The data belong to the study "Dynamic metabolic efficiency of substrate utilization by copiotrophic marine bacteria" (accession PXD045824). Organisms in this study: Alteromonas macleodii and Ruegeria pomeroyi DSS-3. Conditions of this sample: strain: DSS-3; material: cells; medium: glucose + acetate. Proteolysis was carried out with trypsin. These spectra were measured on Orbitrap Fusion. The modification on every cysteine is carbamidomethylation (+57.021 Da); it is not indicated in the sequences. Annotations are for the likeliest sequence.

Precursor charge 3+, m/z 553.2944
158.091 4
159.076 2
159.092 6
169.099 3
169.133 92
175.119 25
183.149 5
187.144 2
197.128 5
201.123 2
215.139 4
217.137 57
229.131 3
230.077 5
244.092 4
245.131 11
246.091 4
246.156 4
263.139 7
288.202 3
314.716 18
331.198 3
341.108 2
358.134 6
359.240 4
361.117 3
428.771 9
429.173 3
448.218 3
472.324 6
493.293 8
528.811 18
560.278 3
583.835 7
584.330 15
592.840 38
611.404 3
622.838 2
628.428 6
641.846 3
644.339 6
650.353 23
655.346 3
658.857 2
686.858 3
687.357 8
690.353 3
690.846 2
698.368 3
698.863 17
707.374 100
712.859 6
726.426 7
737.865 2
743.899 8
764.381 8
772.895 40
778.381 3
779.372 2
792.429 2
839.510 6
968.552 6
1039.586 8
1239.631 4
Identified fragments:
707.37	y12 2+
217.14	a2
772.90	y13 2+
592.84	y10 2+
175.12	y1
650.35	y11 2+
314.72	y5 2+
528.81	y9 2+
698.86	y12-NH3 2+
584.33	y10-NH3 2+
245.13	b2
428.77	y7 2+
764.38	y13-NH3 2+
493.29	y8 2+
1039.59	y9-NH3
583.84	y10-H2O 2+
726.43	y6-NH3
628.43	y5
968.55	y8-NH3
839.51	y7-NH3
358.13	internal NDQ
472.32	y4
230.08	internal ND
246.16	y2
158.09	y1-NH3
244.09	internal DQ
246.09	internal MN
359.24	y3
698.37	y12-H2O 2+
429.17	internal NDQA
361.12	internal MND
229.13	y2-NH3
641.85	y11-NH3 2+
Top hit: LMNDQAEIDRILAR
Confidence: secure
Modified residues: none
Formula: C69H120N22O23S
Error: -0.2 ppm
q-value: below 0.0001
Taxon: Ruegeria pomeroyi
Precursor neutral mass: 1656.861 Da
Order not fixed by the main ion series: I8-D9